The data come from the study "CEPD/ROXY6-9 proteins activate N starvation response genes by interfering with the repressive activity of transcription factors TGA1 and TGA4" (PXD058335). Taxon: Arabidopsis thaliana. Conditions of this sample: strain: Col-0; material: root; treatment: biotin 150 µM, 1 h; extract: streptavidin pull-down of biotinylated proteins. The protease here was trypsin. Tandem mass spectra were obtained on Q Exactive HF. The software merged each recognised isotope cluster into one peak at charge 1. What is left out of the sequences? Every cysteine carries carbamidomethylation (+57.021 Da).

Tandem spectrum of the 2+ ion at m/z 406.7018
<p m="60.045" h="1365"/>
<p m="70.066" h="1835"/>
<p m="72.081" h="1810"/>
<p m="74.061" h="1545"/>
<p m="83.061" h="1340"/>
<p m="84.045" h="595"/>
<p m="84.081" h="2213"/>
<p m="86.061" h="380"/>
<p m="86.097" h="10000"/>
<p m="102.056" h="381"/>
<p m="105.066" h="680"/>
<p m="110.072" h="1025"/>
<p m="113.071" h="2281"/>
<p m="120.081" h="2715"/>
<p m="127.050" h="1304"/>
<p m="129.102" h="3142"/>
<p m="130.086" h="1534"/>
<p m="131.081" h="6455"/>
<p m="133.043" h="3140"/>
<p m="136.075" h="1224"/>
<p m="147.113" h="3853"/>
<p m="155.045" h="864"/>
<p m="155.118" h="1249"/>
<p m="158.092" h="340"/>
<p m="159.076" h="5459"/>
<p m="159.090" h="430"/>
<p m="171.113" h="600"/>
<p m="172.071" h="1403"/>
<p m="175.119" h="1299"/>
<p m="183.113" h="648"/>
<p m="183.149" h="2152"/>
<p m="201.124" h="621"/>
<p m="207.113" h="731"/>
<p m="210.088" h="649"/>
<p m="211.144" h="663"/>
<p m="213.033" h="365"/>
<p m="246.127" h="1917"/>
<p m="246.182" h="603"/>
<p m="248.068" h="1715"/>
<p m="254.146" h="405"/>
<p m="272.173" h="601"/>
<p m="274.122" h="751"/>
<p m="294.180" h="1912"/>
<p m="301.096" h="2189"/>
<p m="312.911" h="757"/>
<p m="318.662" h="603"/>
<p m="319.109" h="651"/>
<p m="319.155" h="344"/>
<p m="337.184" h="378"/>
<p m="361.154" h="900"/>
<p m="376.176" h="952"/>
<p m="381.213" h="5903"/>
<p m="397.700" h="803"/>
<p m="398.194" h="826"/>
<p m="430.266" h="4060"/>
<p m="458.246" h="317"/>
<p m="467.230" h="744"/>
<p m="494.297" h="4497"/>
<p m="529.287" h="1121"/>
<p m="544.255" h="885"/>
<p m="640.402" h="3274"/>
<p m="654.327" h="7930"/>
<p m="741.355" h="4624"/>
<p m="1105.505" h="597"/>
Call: ASCISFK
Confidence: near certain, 99%
Molecular formula: C35H57N9O11S
Intensity explained: 65%
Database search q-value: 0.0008
Precursor neutral mass: 811.389 Da
Residues the ladder does not order: none
Matched peaks:
86.097  immonium L/I
654.327  y5
131.081  a2
381.213  y3
159.076  b2
741.355  y6
494.297  y4
147.113  y1
129.102  y1-H2O
133.043  immonium C(cam)
120.081  immonium F
84.081  immonium K-NH3
301.096  b3-H2O
246.127  CI-CO internal
294.180  y2
248.068  SC internal
130.086  y1-NH3
60.045  immonium S
361.154  SCI internal
397.700  p-H2O 2+
274.122  CI internal
319.109  b3
183.113  IS-H2O internal
201.124  IS internal
318.662  y5-H2O 2+
319.155  y5-NH3 2+